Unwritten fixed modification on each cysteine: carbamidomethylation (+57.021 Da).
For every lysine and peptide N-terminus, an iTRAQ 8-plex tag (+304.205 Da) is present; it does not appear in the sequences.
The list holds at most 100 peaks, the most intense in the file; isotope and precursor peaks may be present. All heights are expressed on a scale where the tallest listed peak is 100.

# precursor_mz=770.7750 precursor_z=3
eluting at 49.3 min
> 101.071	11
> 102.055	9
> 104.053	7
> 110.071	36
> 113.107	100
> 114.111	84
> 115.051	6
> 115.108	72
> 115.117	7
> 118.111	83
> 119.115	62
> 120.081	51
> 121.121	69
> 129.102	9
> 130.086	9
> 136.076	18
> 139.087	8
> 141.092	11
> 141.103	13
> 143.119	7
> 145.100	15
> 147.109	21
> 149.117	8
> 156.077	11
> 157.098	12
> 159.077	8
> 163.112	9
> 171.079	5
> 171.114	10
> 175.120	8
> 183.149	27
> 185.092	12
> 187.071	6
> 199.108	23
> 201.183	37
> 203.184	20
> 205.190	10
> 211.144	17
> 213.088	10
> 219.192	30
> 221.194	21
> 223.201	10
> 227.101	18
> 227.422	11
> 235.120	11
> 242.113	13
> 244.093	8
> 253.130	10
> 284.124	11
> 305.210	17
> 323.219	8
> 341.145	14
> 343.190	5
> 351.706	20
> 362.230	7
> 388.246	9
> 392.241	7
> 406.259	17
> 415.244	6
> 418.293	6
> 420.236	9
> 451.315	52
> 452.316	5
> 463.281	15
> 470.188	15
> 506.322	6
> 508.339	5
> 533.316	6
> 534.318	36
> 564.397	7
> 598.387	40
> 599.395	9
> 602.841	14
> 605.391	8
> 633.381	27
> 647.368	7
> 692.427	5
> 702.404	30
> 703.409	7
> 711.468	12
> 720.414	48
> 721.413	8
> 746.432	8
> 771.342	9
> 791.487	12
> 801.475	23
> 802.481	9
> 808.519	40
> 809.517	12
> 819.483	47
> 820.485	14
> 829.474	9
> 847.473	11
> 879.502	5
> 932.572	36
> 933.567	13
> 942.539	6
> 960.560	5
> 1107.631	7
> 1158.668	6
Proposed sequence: TQVSVLPEGGETPLFK 99%
Calculated monoisotopic mass: 2309.3092 Da | Precursor error: -2.6 ppm | Cleavages seen: 11 of 15 | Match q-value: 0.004 | Measured neutral mass: 2309.303 Da
Peak annotations:
101.071	immonium Q
102.055	immonium E
113.107	tag reporter
114.111	tag reporter
115.108	tag reporter
115.117	tag reporter
118.111	tag reporter
119.115	tag reporter
121.121	tag reporter
244.093	int(EGG)
284.124	int(PEG)
305.210	cleaved tag
341.145	int(PEGG)
406.259	b(1)
451.315	y(1)
452.316	y(1) 13C
470.188	int(PEGGE)
506.322	a(2)
534.318	b(2)
598.387	y(2)
599.395	y(2) 13C
605.391	a(3)
633.381	b(3)
692.427	a(4)
702.404	b(4)-H2O
703.409	b(4)-H2O 13C
711.468	y(3)
720.414	b(4)
721.413	b(4) 13C
746.432	y(11)++
791.487	y(4)-NH3
801.475	b(5)-H2O
802.481	b(5)-H2O 13C
808.519	y(4)
809.517	y(4) 13C
819.483	b(5)
820.485	b(5) 13C
932.572	b(6)
933.567	b(6) 13C
1158.668	b(8)

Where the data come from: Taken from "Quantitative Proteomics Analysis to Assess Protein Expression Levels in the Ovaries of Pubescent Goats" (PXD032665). The sample was obtained from Capra hircus. The sample: strain: Anhui white goat; material: ovary; itraq mix: prepubertal and pubertal ovaries. Digested with trypsin. Tandem mass spectra were obtained on Q Exactive HF.